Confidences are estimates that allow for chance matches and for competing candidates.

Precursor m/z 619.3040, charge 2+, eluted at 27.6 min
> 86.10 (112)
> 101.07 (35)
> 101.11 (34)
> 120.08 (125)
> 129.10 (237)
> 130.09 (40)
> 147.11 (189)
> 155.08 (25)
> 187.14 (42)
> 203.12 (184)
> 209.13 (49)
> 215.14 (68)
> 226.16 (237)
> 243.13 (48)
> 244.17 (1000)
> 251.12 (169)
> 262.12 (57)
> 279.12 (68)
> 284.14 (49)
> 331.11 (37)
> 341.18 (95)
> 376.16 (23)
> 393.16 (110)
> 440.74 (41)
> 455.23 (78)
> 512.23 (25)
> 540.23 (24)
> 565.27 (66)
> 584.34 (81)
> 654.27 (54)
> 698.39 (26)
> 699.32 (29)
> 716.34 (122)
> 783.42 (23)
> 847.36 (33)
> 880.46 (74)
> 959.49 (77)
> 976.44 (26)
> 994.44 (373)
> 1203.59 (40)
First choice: FMNFNPKDPK
Confidence: very strong, 99%
Molecular formula: C57H84N14O15S
Bonds covered: 6 of 9
Protein match: Transketolase (SMACR_04018, A0A8S8ZPE7)
Species: Sordaria macrospora
Neutral mass: 1236.593 Da
Residues whose order the peaks leave open: F1-M2, P6-D8
Peaks accounted for: 244.17: y2, 994.44: b8, 129.10: y1-H2O, 226.16: y2-H2O, 147.11: y1, 251.12: a2, 120.08: imm F, 393.16: b3, 341.18: y3-H2O, 584.34: y5, 455.23: internal NPKD, 959.49: y8, 279.12: b2, 262.12: internal NF, 654.27: b5, 130.09: y1-NH3, 101.11: imm K, 698.39: y6, 976.44: b8-H2O, 512.23: a4, 540.23: b4, 376.16: internal NFN

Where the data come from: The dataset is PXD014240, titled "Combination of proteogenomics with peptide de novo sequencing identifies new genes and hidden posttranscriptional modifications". The specimen is from Sordaria macrospora. Recorded for this sample: strain: R19027 (wild type); genotype: wild type; genome: PRJNA391581; material: mycelium; time: 7 days; medium: BMM liquid medium; method: trypsin digestion, pH 8. Proteins were subjected to digestion with trypsin.